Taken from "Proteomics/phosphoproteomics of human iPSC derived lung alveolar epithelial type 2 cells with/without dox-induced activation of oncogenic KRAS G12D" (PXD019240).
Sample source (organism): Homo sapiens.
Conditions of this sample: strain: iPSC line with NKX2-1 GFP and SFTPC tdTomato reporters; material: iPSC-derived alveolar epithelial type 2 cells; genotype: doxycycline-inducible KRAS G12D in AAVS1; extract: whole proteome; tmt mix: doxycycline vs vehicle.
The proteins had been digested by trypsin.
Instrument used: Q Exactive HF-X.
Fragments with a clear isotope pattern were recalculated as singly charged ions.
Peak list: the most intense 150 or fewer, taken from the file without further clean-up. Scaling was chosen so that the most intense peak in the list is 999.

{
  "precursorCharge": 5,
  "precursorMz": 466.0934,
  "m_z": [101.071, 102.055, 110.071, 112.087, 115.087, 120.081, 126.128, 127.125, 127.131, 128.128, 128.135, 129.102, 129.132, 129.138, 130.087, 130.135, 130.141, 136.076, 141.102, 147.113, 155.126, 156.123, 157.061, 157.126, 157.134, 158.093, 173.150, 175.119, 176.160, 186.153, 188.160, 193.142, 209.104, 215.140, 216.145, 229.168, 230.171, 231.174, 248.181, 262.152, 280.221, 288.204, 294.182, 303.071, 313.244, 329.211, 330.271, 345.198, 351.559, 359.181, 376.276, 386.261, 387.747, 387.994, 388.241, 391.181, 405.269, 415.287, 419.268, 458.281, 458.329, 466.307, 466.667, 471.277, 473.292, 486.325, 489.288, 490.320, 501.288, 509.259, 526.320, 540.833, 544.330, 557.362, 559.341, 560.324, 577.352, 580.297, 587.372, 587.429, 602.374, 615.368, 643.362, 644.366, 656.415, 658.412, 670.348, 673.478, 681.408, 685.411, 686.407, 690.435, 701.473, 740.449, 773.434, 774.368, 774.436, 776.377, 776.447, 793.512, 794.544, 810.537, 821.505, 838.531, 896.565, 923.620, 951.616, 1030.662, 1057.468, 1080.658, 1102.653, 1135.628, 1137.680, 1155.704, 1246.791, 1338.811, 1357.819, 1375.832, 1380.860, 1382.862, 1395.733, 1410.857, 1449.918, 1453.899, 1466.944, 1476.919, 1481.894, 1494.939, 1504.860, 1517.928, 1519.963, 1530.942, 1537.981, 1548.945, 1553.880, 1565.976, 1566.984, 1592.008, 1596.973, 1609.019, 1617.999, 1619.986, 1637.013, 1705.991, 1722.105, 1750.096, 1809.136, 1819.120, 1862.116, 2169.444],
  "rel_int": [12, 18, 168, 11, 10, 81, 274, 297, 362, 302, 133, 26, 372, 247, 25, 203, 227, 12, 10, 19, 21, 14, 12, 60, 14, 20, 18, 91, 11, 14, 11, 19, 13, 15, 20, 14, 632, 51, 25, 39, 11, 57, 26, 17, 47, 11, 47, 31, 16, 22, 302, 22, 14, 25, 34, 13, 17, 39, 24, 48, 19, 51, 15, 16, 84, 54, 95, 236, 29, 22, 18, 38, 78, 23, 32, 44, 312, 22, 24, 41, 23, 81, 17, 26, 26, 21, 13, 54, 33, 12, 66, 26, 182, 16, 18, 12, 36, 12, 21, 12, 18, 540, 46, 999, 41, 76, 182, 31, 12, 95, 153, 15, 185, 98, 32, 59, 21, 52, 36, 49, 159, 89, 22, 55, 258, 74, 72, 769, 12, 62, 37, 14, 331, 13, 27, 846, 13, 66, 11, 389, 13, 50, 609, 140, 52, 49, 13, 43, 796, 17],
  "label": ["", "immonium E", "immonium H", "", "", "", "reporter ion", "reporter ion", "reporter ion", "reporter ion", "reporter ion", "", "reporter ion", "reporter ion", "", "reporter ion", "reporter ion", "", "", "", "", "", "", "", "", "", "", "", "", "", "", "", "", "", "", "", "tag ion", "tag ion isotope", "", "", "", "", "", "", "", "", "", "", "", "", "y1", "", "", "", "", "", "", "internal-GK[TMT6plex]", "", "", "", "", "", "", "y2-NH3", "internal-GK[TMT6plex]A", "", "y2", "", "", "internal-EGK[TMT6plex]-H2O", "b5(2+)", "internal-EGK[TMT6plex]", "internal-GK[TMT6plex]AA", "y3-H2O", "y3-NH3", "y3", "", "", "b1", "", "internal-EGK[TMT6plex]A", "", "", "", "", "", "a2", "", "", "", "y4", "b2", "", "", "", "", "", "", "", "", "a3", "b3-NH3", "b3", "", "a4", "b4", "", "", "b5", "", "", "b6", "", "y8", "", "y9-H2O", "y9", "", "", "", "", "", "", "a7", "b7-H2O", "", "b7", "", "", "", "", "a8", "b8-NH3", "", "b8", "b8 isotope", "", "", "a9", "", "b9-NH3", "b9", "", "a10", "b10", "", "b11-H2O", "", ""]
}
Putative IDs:
* [TMT6plex]-K[TMT6plex]NHLEGK[TMT6plex]AAISNK[TMT6plex] (0.99)
Monoisotopic mass: 2325.4304 Da
Precursor mass error: +0.1 ppm
Bond coverage: 12 of 12
Precursor neutral mass: 2325.431 Da